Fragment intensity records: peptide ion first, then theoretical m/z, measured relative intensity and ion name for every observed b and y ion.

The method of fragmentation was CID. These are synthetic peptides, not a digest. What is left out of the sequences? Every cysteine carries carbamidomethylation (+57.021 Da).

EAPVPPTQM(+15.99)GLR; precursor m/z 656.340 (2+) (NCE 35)
298.140 (int. 1) <b3>;
397.208 (int. 12) <b4>;
458.239 (int. 100) <y8^2+>;
556.300 (int. 43) <y10^2+>;
620.318 (int. 1) <y5>;
818.419 (int. 2) <y7>;
915.472 (int. 68) <y8>

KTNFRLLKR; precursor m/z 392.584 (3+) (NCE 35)
175.119 (int. 17) <y1>;
380.727 (int. 70) <b6^2+>;
473.801 (int. 17) <y7^2+>;
501.316 (int. 26) <b8^2+>;
524.325 (int. 100) <y8^2+>;
529.382 (int. 26) <y4>

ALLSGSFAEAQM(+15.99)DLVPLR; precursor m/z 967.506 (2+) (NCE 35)
298.213 (int. 1) <b3>;
385.245 (int. 87) <b4>;
484.324 (int. 15) <y4>;
597.408 (int. 2) <y5>;
676.366 (int. 2) <b7>;
712.435 (int. 6) <y6>;
747.404 (int. 3) <b8>;
818.904 (int. 4) <y15^2+>;
859.471 (int. 7) <y7>;
875.446 (int. 3) <y16^2+>;
876.446 (int. 5) <b9>;
947.483 (int. 6) <b10>;
987.529 (int. 9) <y8>;
1058.566 (int. 11) <y9>;
1075.542 (int. 2) <b11>;
1187.609 (int. 10) <y10>;
1222.577 (int. 3) <b12>;
1258.646 (int. 8) <y11>;
1337.604 (int. 2) <b13>;
1405.714 (int. 3) <y12>;
1450.688 (int. 13) <b14>;
1549.757 (int. 100) <b15>;
1759.894 (int. 4) <b17>

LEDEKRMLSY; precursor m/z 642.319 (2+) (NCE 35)
243.134 (int. 19) <b2>;
269.113 (int. 19) <y2>;
358.161 (int. 15) <b3>;
382.197 (int. 3) <y3>;
399.221 (int. 10) <y6^2+>;
451.724 (int. 2) <b7^2+>;
463.742 (int. 32) <y7^2+>;
487.203 (int. 11) <b4>;
508.266 (int. 36) <b8^2+>;
513.238 (int. 5) <y4>;
521.255 (int. 100) <y8^2+>;
551.782 (int. 51) <b9^2+>;
585.777 (int. 35) <y9^2+>;
615.298 (int. 8) <b5>;
669.339 (int. 28) <y5>;
771.400 (int. 10) <b6>;
797.434 (int. 38) <y6>;
902.440 (int. 15) <b7>;
926.476 (int. 21) <y7>;
1015.524 (int. 21) <b8>;
1041.503 (int. 32) <y8>;
1102.556 (int. 4) <b9>;
1170.546 (int. 2) <y9>

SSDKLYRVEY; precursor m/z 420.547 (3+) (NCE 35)
175.071 (int. 8) <b2>;
182.081 (int. 31) <y1>;
283.650 (int. 1) <y4^2+>;
311.124 (int. 2) <y2>;
365.182 (int. 2) <y5^2+>;
410.192 (int. 2) <y3>;
425.725 (int. 5) <b7^2+>;
475.259 (int. 7) <b8^2+>;
485.771 (int. 3) <y7^2+>;
531.277 (int. 11) <b5>;
539.780 (int. 100) <b9^2+>;
543.285 (int. 82) <y8^2+>;
566.293 (int. 5) <y4>;
586.801 (int. 34) <y9^2+>;
729.357 (int. 4) <y5>

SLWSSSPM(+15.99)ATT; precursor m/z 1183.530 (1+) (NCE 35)
474.235 (int. 2) <b4>;
536.238 (int. 100) <y5>;
623.271 (int. 14) <y6>;
648.299 (int. 2) <b6>;
710.303 (int. 7) <y7>;
745.352 (int. 1) <b7>;
797.335 (int. 12) <y8>;
892.387 (int. 5) <b8>;
963.424 (int. 20) <b9>;
983.414 (int. 77) <y9>;
1064.472 (int. 36) <b10>

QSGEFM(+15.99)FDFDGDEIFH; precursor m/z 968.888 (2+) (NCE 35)
303.145 (int. 15) <y2>;
402.162 (int. 5) <b4>;
416.229 (int. 14) <y3>;
545.272 (int. 15) <y4>;
547.725 (int. 3) <y9^2+>;
549.230 (int. 3) <b5>;
660.299 (int. 10) <y5>;
694.777 (int. 2) <y11^2+>;
696.266 (int. 7) <b6>;
717.320 (int. 78) <y6>;
768.311 (int. 47) <y12^2+>;
832.347 (int. 94) <y7>;
832.832 (int. 47) <y13^2+>;
843.334 (int. 13) <b7>;
861.343 (int. 24) <y14^2+>;
904.859 (int. 21) <y15^2+>;
958.361 (int. 8) <b8>;
979.416 (int. 59) <y8>;
1094.443 (int. 100) <y9>;
1105.430 (int. 12) <b9>;
1220.456 (int. 20) <b10>;
1241.511 (int. 97) <y10>;
1277.478 (int. 3) <b11>;
1388.546 (int. 39) <y11>;
1392.505 (int. 7) <b12>;
1521.547 (int. 4) <b13>;
1535.615 (int. 19) <y12>;
1634.631 (int. 6) <b14>;
1664.657 (int. 1) <y13>;
1721.679 (int. 6) <y14>;
1781.700 (int. 11) <b15>

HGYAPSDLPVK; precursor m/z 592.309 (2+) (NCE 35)
195.088 (int. 17) <b2>;
246.181 (int. 2) <y2>;
343.234 (int. 24) <y3>;
358.151 (int. 25) <b3>;
413.737 (int. 1) <y8^2+>;
421.196 (int. 3) <b8^2+>;
429.188 (int. 37) <b4>;
456.318 (int. 100) <y4>;
469.722 (int. 7) <b9^2+>;
526.241 (int. 2) <b5>;
571.345 (int. 3) <y5>;
613.273 (int. 1) <b6>;
658.377 (int. 2) <y6>;
728.300 (int. 90) <b7>;
755.430 (int. 56) <y7>;
826.467 (int. 51) <y8>;
841.384 (int. 42) <b8>;
938.437 (int. 1) <b9>;
989.530 (int. 49) <y9>;
1037.505 (int. 15) <b10>;
1046.552 (int. 49) <y10>